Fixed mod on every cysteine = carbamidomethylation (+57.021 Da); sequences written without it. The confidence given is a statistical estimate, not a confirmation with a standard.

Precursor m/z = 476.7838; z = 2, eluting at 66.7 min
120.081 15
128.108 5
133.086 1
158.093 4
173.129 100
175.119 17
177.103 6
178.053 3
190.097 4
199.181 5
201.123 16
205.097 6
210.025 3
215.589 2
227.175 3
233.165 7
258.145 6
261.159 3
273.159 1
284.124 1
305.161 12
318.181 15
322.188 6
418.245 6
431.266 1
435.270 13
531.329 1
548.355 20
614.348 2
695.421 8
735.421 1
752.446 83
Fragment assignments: 175.119 y1 | 322.188 y2 | 435.270 y3 | 548.355 y4 | 695.421 y5 | 752.446 y6 | 201.123 b2 | 258.145 b3 | 158.093 y1-NH3 | 305.161 y2-NH3 | 418.245 y3-NH3 | 531.329 y4-NH3 | 735.421 y6-NH3 | 173.129 a2 | 177.103 int(GF-CO) | 199.181 int(IL-CO) | 205.097 int(GF) | 227.175 int(IL) | 233.165 int(FI-CO) | 261.159 int(FI) | 318.181 int(LGF) | 431.266 int(LGFI) | 120.081 immonium F
Candidate: SLGFILFR
Probability: 0.99
Modifications: none
Theoretical neutral mass: 951.5542 Da
Mass error: -1.2 ppm
Matched intensity: 94%
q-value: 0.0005
Source protein: 26S proteasome non-ATPase regulatory subunit 1 (Psmd1, Q3TXS7)
Peptide ends: one end was not made by the enzyme

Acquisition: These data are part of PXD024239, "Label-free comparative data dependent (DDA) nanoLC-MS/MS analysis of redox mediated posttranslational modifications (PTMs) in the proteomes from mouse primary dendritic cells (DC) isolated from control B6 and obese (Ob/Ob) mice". Sample: Mus musculus. Proteolysis was carried out with trypsin. The experiment used Q Exactive HF as its mass spectrometer.